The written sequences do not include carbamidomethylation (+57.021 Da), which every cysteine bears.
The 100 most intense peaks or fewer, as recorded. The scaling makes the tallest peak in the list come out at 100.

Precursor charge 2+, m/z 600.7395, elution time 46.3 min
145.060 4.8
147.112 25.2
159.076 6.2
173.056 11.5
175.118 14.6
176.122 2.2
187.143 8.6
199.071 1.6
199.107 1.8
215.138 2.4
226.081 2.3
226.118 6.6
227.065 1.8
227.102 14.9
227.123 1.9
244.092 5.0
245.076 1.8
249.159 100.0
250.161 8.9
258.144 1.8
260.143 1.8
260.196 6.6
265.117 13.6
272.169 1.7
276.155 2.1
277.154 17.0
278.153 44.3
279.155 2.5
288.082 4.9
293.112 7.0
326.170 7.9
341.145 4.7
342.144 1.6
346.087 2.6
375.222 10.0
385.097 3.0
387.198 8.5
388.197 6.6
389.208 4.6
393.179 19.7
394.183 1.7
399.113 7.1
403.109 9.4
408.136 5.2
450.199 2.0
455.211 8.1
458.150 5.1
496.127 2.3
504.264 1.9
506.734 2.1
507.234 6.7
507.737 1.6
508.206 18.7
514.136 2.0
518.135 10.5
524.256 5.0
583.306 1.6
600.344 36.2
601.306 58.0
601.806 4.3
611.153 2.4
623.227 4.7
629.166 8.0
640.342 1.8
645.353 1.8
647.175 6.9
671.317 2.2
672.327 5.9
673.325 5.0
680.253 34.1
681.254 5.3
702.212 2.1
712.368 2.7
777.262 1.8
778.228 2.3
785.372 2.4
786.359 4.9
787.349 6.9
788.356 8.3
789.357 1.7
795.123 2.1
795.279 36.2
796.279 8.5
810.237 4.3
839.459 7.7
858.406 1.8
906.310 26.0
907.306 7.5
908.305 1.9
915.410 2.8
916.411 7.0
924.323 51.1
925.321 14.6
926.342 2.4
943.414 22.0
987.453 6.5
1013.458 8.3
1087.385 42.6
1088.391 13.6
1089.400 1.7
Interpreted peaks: 147.112 (y_1 +K) | 278.153 (y_2 +M) | 393.179 (y_3 +D) | 508.206 (y_4 +D) | 623.227 (y_5 +D) | 680.253 (y_6 +G) | 795.279 (y_7 +D) | 924.323 (y_8 +E) | 1087.385 (y_9 +Y) | 277.154 (b_2 +IY) | 260.143 (y_2-H2O) | 906.310 (y_8-H2O) | 249.159 (a_2) | 145.060 (DG-CO internal) | 173.056 (DG internal) | 227.065 (ED-H2O internal) | 245.076 (ED internal) | 265.117 (YE-CO internal) | 288.082 (DGD internal) | 293.112 (YE internal) | 346.087 (DDD internal) | 403.109 (DGDD internal) | 408.136 (YED internal) | 250.161 (a_2 M+1) | 279.155 (y_2 M+1) | 394.183 (y_3 M+1) | 681.254 (y_6 M+1) | 796.279 (y_7 M+1) | 907.306 (y_8-H2O M+1) | 908.305 (y_8-H2O M+2) | 925.321 (y_8 M+1) | 1088.391 (y_9 M+1) | 1089.400 (y_9 M+2)
ID: IYEDGDDDMK
Probability correct: 99%
Modifications: none | Formula: C49H73N11O22S | Theoretical neutral mass: 1199.4652 Da | Intensity explained: 57% | Cleavages seen: 9 of 9 | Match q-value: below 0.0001 | From protein: Calcyclin-binding protein (CACYBP, Q9HB71) | Location: 198-207 | Species: Homo sapiens | Observed mass: 1199.464 Da | Order not shown by the fragments: none

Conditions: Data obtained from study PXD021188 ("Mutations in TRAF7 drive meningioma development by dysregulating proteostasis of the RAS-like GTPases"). The analysed material came from Homo sapiens. Sample details: material: primary meningeal cells; extract: tryptic digest, total proteome. The sample was digested using trypsin. The peptides were measured on Q Exactive HF.